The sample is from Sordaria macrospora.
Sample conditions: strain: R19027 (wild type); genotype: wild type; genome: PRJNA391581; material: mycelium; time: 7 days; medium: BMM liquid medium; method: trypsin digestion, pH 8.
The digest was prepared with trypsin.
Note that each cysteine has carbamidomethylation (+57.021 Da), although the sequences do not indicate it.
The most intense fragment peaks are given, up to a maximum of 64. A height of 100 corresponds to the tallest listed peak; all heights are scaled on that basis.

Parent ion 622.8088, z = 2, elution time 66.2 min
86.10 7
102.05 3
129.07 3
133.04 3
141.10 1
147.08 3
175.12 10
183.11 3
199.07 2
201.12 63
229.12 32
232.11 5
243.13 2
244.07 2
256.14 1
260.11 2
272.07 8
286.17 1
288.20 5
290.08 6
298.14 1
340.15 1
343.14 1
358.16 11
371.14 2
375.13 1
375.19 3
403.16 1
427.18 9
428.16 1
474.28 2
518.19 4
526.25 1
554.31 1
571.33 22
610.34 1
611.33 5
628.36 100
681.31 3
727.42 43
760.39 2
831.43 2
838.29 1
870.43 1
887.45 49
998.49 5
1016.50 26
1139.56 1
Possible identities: {"DLECVGPWLR": "99%"}
PTMs: only the fixed ones | Formula: C55H85N15O16S | Theoretical neutral mass: 1243.6019 Da | Precursor error: +0.9 ppm | Intensity explained: 90% | Protein match: RING-type domain-containing protein (SMACR_03886, A0A8S8ZMA0) | Location: 158-167 | Neutral mass: 1243.603 Da | Peptide ends: one end was not made by the enzyme | Residues whose order the peaks leave open: D1-L2
Ions assigned: 628.36: y5 | 201.12: a2 | 887.45: y7 | 727.42: y6 | 229.12: b2 | 1016.50: y8 | 571.33: y4 | 358.16: b3 | 175.12: y1 | 272.07: EC-H2O internal | 86.10: imm(L/I) | 290.08: EC internal | 998.49: y8-H2O | 288.20: y2 | 611.33: y5-NH3 | 232.11: CV-CO internal | 518.19: b4 | 133.04: imm(C(cam)) | 102.05: imm(E) | 260.11: CV internal | 474.28: y3 | 243.13: LE internal | 554.31: y4-NH3 | 340.15: b3-H2O | 870.43: y7-NH3 | 403.16: LEC internal